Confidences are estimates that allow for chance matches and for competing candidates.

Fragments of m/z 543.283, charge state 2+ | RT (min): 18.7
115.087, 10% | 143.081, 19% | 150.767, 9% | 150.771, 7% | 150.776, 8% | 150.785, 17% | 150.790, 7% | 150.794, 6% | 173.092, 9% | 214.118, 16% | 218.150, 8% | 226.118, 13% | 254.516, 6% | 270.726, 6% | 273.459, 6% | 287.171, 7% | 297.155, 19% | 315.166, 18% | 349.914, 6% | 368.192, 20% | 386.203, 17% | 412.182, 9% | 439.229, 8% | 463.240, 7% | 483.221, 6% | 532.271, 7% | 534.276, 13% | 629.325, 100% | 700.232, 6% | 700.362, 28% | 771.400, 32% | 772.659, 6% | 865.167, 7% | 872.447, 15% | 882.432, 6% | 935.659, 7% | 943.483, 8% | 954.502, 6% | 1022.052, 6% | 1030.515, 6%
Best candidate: AAATAAPGAADAK
Confidence: very high, 99%
Lower-ranked matches: n/a
From protein: tRNA-binding domain-containing protein (CHLRE_03g145967v5, A0A2K3DVD7)
Protein positions: 178-190
Protein's organism: Chlamydomonas reinhardtii
Labelled peaks: 115.087 -> a(2) | 143.081 -> b(2) | 173.092 -> int. AT | 214.118 -> b(3) | 218.150 -> y(2) | 226.118 -> int. APG | 287.171 -> a(4) | 297.155 -> b(4)-H2O | 315.166 -> b(4) | 368.192 -> b(5)-H2O | 386.203 -> b(5) | 412.182 -> int. PGAAD | 439.229 -> b(6)-H2O | 463.240 -> y(11)-H2O(2+) | 483.221 -> int. PGAADA | 532.271 -> y(6) | 534.276 -> precursor-H2O(2+) | 629.325 -> y(7) | 700.362 -> y(8) | 771.400 -> y(9) | 872.447 -> y(10) | 943.483 -> y(11)

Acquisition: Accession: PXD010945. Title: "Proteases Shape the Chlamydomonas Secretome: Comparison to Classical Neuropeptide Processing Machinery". Organism(s): Chlamydomonas reinhardtii. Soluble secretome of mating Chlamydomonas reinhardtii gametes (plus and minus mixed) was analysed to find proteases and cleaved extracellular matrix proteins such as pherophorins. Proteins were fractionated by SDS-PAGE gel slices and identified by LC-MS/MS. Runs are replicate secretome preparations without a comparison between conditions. Sample conditions: material: soluble secretome of mating gametes; extract: SDS-PAGE gel slice, tryptic digest. Digested with trypsin. For these measurements the instrument was Orbitrap Fusion.